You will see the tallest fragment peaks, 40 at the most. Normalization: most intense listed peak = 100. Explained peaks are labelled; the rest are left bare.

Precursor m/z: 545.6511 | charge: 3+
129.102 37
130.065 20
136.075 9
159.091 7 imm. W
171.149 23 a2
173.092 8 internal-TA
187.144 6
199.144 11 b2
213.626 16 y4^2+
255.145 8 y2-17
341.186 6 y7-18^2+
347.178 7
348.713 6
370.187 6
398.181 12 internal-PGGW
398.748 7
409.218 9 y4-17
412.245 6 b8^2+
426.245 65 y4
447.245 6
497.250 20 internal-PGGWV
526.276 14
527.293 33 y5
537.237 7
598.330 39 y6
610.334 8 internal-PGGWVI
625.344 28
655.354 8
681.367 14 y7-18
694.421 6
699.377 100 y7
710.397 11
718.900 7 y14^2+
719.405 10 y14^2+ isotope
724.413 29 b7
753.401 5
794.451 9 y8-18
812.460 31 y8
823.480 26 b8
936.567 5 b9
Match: VVKPGGWVITATPGPR - fairly high, 90%
Explained intensity: 73%
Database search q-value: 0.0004
Taxon: Escherichia coli

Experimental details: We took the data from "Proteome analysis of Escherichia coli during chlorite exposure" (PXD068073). Organism of origin: Escherichia coli. Cleavage enzyme: trypsin. Measurements were performed with Orbitrap Astral as the instrument.